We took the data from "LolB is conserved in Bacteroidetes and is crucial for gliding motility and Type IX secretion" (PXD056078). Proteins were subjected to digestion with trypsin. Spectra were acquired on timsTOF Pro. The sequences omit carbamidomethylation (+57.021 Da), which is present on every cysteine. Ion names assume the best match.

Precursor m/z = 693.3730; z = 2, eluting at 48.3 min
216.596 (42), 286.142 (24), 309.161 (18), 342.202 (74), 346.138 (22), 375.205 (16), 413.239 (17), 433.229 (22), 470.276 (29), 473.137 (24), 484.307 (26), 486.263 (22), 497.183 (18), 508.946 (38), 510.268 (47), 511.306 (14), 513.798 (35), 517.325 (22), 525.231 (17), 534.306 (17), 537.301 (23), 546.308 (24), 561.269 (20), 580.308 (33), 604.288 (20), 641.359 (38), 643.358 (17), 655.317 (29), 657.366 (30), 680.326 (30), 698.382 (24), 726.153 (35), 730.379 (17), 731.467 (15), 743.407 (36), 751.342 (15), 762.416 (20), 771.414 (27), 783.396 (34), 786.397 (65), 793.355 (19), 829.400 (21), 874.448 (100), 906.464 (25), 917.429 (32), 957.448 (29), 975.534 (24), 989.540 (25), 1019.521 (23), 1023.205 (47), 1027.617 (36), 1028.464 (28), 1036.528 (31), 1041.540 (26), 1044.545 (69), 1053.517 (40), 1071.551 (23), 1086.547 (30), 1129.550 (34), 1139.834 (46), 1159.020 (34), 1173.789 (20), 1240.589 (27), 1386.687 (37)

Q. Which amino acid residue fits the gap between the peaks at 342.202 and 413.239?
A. Subtraction gives 71.037, which matches the residue mass of alanine (A) (71.037).

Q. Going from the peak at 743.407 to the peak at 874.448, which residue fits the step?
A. Between the peaks lies a gap of 131.041, matching methionine (M), for which the residue mass is 131.040.

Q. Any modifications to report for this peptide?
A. No modifications to list.

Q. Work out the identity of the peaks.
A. y4 (486.263) | y7 +SAV (743.407) | y8 +M (874.448) | y10 +AV (1044.545) | b3 +DLL (342.202) | b4 +A (413.239) | b6 +VM (643.358) | b7 +S (730.379) | b8-H2O (783.396)

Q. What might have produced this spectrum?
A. DLLAVMSAVNPQK
Confidence: confident, 99%

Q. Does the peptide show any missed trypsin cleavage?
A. Count: 0.

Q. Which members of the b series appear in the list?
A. b3, b4, b6 and b7.